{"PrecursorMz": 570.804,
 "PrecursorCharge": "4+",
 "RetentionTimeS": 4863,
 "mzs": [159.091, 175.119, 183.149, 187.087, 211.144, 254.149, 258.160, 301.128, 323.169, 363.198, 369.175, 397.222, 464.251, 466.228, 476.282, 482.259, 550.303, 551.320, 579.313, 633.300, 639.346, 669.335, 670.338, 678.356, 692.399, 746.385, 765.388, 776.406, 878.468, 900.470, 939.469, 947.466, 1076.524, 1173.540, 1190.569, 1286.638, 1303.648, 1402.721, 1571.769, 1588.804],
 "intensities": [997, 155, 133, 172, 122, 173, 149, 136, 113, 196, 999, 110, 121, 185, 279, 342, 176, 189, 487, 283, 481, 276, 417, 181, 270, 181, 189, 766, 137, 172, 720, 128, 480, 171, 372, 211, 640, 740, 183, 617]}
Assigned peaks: 175.119 -> y1 | 363.198 -> y3 | 476.282 -> y4 | 639.346 -> y5 | 776.406 -> y6 | 939.469 -> y7 | 1076.524 -> y8 | 1190.569 -> y9 | 1303.648 -> y10 | 1402.721 -> y11 | 1588.804 -> y12 | 211.144 -> b2 | 482.259 -> b5 | 579.313 -> b6 | 692.399 -> b7 | 878.468 -> b8 | 1173.540 -> y9-NH3 | 1286.638 -> y10-NH3 | 1571.769 -> y12-NH3 | 464.251 -> b5-H2O | 183.149 -> a2 | 551.320 -> a6 | 254.149 -> internal PGV | 301.128 -> internal HY | 369.175 -> internal PGVD | 397.222 -> internal PLW | 466.228 -> internal PGVDP | 159.091 -> immonium W
Ranked matches:
#1 IPGVDPLWVLNHYHYLTSR (prob. 0.99)
Modifications: none | Theoretical neutral mass: 2279.1851 Da | Explained intensity: 81% | Cleavages seen: 14 of 18 | Species: Sordaria macrospora | Measured neutral mass: 2279.187 Da

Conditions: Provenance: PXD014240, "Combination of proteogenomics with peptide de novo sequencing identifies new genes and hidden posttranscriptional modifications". Species sampled: Sordaria macrospora. Experimental condition: strain: R19027 (wild type); genotype: wild type; genome: PRJNA391581; material: mycelium; time: 7 days; medium: BMM liquid medium; method: trypsin digestion, pH 8. Digestion enzyme: trypsin.